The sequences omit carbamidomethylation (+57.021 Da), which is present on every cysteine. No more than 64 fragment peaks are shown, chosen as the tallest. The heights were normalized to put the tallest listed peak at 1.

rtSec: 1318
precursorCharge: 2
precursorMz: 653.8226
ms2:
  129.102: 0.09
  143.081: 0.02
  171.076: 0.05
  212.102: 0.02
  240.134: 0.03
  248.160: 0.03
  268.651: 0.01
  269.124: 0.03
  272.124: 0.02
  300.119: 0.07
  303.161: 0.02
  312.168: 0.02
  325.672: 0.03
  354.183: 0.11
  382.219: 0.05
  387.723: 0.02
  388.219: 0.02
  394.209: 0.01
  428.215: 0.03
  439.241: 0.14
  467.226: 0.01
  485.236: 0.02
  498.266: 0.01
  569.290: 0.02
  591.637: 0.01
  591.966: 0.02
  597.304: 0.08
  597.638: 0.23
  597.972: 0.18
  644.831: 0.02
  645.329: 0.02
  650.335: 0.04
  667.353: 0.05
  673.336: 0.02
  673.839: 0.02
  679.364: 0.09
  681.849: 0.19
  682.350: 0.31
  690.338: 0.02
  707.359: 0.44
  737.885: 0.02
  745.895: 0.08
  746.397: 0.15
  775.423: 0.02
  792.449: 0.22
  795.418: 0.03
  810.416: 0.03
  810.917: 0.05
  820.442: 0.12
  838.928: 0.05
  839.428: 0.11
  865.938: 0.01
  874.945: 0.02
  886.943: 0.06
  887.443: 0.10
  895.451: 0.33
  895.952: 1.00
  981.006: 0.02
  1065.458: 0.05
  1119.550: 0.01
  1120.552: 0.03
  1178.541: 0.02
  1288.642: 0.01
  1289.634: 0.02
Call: KISEEDELDTK
Posterior probability: 45%
Neutral mass: 1305.631 Da
Assignments: 129.102 y(1)-H2O; 1065.458 y(9); 248.160 y(2); 303.161 y(5)^2+; 569.290 b(5)-H2O; 1178.541 y(10)

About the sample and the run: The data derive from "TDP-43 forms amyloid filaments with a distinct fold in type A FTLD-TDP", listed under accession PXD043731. The sample was sourced from Homo sapiens. Protein digestion was performed with chymotrypsin. Mass spectrometer Orbitrap Eclipse, fragmentation HCD.